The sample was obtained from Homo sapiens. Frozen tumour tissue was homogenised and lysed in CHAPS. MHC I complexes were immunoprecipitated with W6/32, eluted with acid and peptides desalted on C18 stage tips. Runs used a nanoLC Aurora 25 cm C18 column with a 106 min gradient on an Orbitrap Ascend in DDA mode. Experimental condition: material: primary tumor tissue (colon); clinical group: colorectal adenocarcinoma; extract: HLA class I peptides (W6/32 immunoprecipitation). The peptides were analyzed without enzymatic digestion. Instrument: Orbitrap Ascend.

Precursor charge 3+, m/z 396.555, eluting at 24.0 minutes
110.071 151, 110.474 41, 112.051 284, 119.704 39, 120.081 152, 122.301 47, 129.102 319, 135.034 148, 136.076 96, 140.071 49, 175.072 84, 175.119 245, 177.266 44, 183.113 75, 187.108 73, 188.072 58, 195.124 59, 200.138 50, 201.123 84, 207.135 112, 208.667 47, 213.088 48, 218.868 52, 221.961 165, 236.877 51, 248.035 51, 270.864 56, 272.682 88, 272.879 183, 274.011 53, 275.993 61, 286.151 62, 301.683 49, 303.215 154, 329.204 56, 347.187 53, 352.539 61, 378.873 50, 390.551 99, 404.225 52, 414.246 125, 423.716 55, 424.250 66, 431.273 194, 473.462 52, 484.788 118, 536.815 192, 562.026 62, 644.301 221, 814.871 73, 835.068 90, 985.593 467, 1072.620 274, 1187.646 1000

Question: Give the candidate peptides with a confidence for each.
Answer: DSVRGELQKR
How sure: 99%

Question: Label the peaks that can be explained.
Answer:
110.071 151 n/a, 110.474 41 n/a, 112.051 284 n/a, 119.704 39 n/a, 120.081 152 n/a, 122.301 47 n/a, 129.102 319 n/a, 135.034 148 n/a, 136.076 96 n/a, 140.071 49 n/a, 175.072 84 a2, 175.119 245 y1, 177.266 44 n/a, 183.113 75 n/a, 187.108 73 n/a, 188.072 58 n/a, 195.124 59 n/a, 200.138 50 n/a, 201.123 84 n/a, 207.135 112 n/a, 208.667 47 n/a, 213.088 48 n/a, 218.868 52 n/a, 221.961 165 n/a, 236.877 51 n/a, 248.035 51 n/a, 270.864 56 n/a, 272.682 88 y4^2+, 272.879 183 n/a, 274.011 53 n/a, 275.993 61 n/a, 286.151 62 n/a, 301.683 49 n/a, 303.215 154 y2, 329.204 56 y8^3+, 347.187 53 n/a, 352.539 61 n/a, 378.873 50 n/a, 390.551 99 precursor-H2O^3+, 404.225 52 n/a, 414.246 125 y3-NH3, 423.716 55 n/a, 424.250 66 n/a, 431.273 194 y3, 473.462 52 n/a, 484.788 118 y8-NH3^2+, 536.815 192 y9^2+, 562.026 62 n/a, 644.301 221 b6, 814.871 73 n/a, 835.068 90 n/a, 985.593 467 y8, 1072.620 274 y9, 1187.646 1000 precursor